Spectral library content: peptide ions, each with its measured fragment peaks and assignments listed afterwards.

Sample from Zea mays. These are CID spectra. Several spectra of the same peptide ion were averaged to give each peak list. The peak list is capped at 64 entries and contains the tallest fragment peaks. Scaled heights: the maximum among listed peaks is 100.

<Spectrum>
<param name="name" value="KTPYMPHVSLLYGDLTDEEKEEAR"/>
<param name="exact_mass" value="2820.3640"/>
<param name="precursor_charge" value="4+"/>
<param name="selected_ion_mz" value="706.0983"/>
<mass_to_charge>207.11 286.14 384.18 388.24 406.68 419.19 428.71 454.23 454.23 457.23 504.23 520.27 521.75 538.75 553.75 577.80 589.28 599.27 632.33 634.33 649.05 649.30 677.33 687.32 691.34 695.34 696.32 696.35 696.81 697.32 697.76 701.84 702.67 718.33 720.36 725.33 730.35 734.35 759.38 761.37 777.84 778.70 834.39 834.87 858.40 859.73 864.74 865.07 884.38 891.42 898.43 926.44 929.45 934.44 934.94 940.48 968.99 975.47 984.48 1005.44 1076.51 1101.03 1106.50 1177.55</mass_to_charge>
<relInt>12 10 12 15 12 12 20 13 18 11 31 13 15 12 19 10 17 11 18 13 19 19 15 27 15 11 26 26 33 32 10 43 12 23 13 10 11 20 12 15 32 13 25 12 41 12 34 100 11 17 17 11 44 16 22 11 53 14 19 28 22 43 27 22</relInt>
<ann>"" "int. GDL" "" "" "" "b7-H2O++" "" "" "" "" "y4" "" "" "" "y9++" "b10++" "" "" "y5" "b11++" "" "" "" "y12-H2O++" "" "" "y12++" "" "y12++ isotope" "y12++ 2nd isotope" "" "parent-NH3++++" "" "b6" "" "int. PYMPHV" "" "y19+++" "" "y6" "y13++" "" "y14++" "" "" "" "y22+++" "y22+++ isotope" "" "" "y23+++" "" "" "y16++" "y16++ isotope" "" "" "y17-NH3++" "" "y8" "" "y19++" "y9" ""</ann>
</Spectrum>
Estimated probability: 99%

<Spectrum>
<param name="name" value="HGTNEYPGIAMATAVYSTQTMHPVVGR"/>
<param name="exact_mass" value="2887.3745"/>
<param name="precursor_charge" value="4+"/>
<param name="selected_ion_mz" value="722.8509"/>
<mass_to_charge>520.74 527.32 539.21 565.77 566.27 586.25 606.81 607.30 663.29 664.38 688.33 702.28 703.35 737.87 773.38 823.91 824.41 856.35 859.43 896.47 897.47 916.45 955.42 969.43 1016.54 1024.52 1040.47 1042.46 1130.53</mass_to_charge>
<relInt>24 59 39 25 37 17 35 43 27 36 76 100 62 81 53 39 47 92 56 29 31 51 37 47 25 28 58 44 50</relInt>
<ann>"b10++" "y5" "b5" "" "" "b11++" "y11++" "y11++ isotope" "b13-H2O++" "y6" "y12++" "b6" "" "y13++" "y14++" "y15++" "y15++ isotope" "b8" "y16++" "y8" "y8 isotope" "" "" "b9" "" "y9" "b10" "" ""</ann>
</Spectrum>
Estimated probability: 99%

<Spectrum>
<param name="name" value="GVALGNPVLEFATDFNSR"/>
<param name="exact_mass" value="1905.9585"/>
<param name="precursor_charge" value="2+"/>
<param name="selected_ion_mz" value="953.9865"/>
<mass_to_charge>313.22 370.24 382.18 389.21 398.24 446.22 467.26 484.28 494.27 495.25 512.28 513.27 523.25 523.31 535.28 551.35 552.28 557.25 563.30 609.33 638.29 649.29 650.42 666.32 670.33 670.34 698.34 698.84 702.38 708.39 734.38 739.33 740.32 741.33 751.41 762.38 779.40 783.87 802.37 809.43 810.36 814.40 814.90 821.47 823.91 840.41 840.92 843.44 875.93 876.43 944.97 956.02 957.43 980.49 1025.58 1026.60 1050.48 1086.47 1127.57 1163.55 1199.56 1200.56 1395.67 1397.70</mass_to_charge>
<relInt>30 23 28 54 27 24 48 37 20 83 82 22 24 34 22 35 31 63 21 24 41 23 20 67 22 29 44 49 22 48 23 78 22 25 21 23 79 28 39 23 73 20 25 44 23 20 25 100 25 54 32 62 73 47 28 29 31 61 66 22 37 56 48 22</relInt>
<ann>"" "a5" "" "" "b5" "" "" "a6" "b6-H2O" "b6-NH3" "b6" "b6 isotope" "y4" "" "" "" "" "" "" "b7" "y5" "" "" "" "" "" "y12++" "y12++ isotope" "" "b8" "" "y6" "y6 isotope" "" "" "" "" "y14++" "" "" "y7" "" "" "b9" "" "y15++" "y15++ isotope" "" "y16++" "" "parent-H2O++" "" "y8" "" "" "" "" "y9" "" "" "y10" "" "y12" ""</ann>
</Spectrum>
Estimated probability: 99%